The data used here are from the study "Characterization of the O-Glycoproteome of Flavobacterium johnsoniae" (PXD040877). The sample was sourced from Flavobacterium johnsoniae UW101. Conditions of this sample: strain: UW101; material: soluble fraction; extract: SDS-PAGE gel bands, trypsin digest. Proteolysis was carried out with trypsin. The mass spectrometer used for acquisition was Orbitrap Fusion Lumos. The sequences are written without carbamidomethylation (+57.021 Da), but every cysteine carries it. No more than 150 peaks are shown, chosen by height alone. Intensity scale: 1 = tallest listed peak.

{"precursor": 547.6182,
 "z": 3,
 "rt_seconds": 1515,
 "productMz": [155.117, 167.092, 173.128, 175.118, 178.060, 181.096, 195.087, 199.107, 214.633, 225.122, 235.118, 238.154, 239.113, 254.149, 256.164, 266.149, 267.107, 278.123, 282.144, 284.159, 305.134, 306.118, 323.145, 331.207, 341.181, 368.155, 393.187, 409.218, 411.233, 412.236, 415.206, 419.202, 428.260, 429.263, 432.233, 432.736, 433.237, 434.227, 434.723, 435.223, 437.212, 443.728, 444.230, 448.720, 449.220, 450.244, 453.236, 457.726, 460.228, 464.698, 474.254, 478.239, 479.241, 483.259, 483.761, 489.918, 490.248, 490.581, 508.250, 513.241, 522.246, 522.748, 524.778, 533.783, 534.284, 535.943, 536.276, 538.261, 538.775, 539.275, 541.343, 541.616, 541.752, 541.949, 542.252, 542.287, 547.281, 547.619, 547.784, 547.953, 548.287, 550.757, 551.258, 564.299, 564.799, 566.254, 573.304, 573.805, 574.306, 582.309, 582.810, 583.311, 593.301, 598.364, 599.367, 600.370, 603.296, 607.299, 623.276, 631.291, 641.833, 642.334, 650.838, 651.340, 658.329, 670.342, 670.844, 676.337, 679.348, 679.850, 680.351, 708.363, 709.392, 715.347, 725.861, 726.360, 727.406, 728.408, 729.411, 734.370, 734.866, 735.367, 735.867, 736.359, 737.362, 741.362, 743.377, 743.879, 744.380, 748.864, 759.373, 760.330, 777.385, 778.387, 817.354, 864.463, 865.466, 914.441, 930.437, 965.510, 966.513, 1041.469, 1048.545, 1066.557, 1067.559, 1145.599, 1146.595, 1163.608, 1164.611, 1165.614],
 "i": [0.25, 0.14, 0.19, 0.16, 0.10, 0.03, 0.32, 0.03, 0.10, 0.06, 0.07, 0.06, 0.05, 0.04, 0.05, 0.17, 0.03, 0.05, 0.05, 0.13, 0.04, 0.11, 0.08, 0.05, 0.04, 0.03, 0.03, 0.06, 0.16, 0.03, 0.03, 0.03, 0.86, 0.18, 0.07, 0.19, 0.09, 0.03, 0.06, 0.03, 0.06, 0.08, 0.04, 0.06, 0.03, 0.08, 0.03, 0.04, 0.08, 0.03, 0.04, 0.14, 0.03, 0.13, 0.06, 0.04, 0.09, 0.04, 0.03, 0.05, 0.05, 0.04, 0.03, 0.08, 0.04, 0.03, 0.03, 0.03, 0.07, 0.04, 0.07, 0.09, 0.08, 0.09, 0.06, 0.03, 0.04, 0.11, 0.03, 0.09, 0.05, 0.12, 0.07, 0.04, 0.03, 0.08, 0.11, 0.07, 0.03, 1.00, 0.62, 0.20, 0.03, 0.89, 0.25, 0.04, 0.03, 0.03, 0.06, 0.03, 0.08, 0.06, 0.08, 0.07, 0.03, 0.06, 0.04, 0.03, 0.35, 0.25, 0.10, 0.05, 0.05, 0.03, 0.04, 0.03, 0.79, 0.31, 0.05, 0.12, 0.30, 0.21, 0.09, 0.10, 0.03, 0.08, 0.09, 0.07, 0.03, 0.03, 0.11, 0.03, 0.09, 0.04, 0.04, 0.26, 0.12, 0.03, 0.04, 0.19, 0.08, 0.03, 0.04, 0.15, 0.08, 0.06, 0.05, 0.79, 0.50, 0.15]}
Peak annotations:
y1	175.118
y3	331.207
y4	428.260
y4(2+)	214.633
y5	541.343
y6	598.364
y7	727.406
y8	864.463
y8(2+)	432.736
y9	965.510
y9(2+)	483.259
y10	1066.557
y10(2+)	533.783
y11	1163.608
y11(2+)	582.309
y12(2+)	650.838
y12(3+)	434.227
y13(2+)	679.348
y13(3+)	453.236
y14(2+)	743.377
b2	284.159
b3	341.181
b4	478.239
b6	676.337
b7	777.385
b8	914.441
b8(2+)	457.726
b9(2+)	522.246
b10(2+)	550.757
b11(2+)	607.299
y4-NH3	411.233
y7-H2O	709.392
y9-H2O(2+)	474.254
y10-H2O	1048.545
y10-H2O(2+)	524.778
y11-H2O	1145.599
y11-H2O(2+)	573.304
y12-H2O(2+)	641.833
y13-H2O(2+)	670.342
y14-H2O(2+)	734.370
y14-NH3(2+)	734.866
b2-H2O	266.149
b4-H2O	460.228
b6-H2O	658.329
b7-H2O	759.373
b8-H2O(2+)	448.720
b9-H2O(2+)	513.241
b10-H2O(2+)	541.752
a2	256.164
a4	450.244
prec-H2O(3+)	541.616
prec(3+)	547.619
int. GH-CO	167.092
int. PT-H2O	181.096
int. GH	195.087
int. PT	199.107
int. HP	235.118
int. TH	239.113
int. PGV	254.149
int. HE	267.107
int. QGH	323.145
int. THE	368.155
int. GHPT	393.187
int. HPTT	437.212
int. PTTHE	566.254
int. PTTHEG	623.276
y4-NH3 isotope	412.236
y4 isotope	429.263
y8(2+) isotope	433.237
b8-H2O(2+) isotope	449.220
b4 isotope	479.241
y9(2+) isotope	483.761
b9(2+) isotope	522.748
y10(2+) isotope	534.284
prec-H2O(3+) isotope	541.949
b10-H2O(2+) isotope	542.252
prec-H2O(3+) 2nd isotope	542.287
prec(3+) isotope	547.953
prec(3+) 2nd isotope	548.287
b10(2+) isotope	551.258
y11-H2O(2+) isotope	573.805
y11-H2O(2+) 2nd isotope	574.306
y11(2+) isotope	582.810
y11(2+) 2nd isotope	583.311
y6 isotope	599.367
y6 2nd isotope	600.370
y12-H2O(2+) isotope	642.334
y12(2+) isotope	651.340
y13-H2O(2+) isotope	670.844
y13(2+) isotope	679.850
y13(2+) 2nd isotope	680.351
y7 isotope	728.408
y7 2nd isotope	729.411
y14-NH3(2+) isotope	735.367
y14-NH3(2+) 2nd isotope	735.867
y14(2+) isotope	743.879
y14(2+) 2nd isotope	744.380
b7 isotope	778.387
y8 isotope	865.466
y9 isotope	966.513
y10 isotope	1067.559
y11-H2O isotope	1146.595
y11 isotope	1164.611
y11 2nd isotope	1165.614
Best match: (+42.01)-LQGHPTTHEGLPGVR
ID confidence: 0.90
Mods: acetylation on the N-terminus; Theoretical neutral mass: 1639.8431 Da; Mass error: -6.3 ppm; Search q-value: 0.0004; Source protein: Transketolase domain protein (Fjoh_0048, A5FNX7); Location: 101-115; Organism: Flavobacterium johnsoniae; Order not shown by the fragments: G13-V14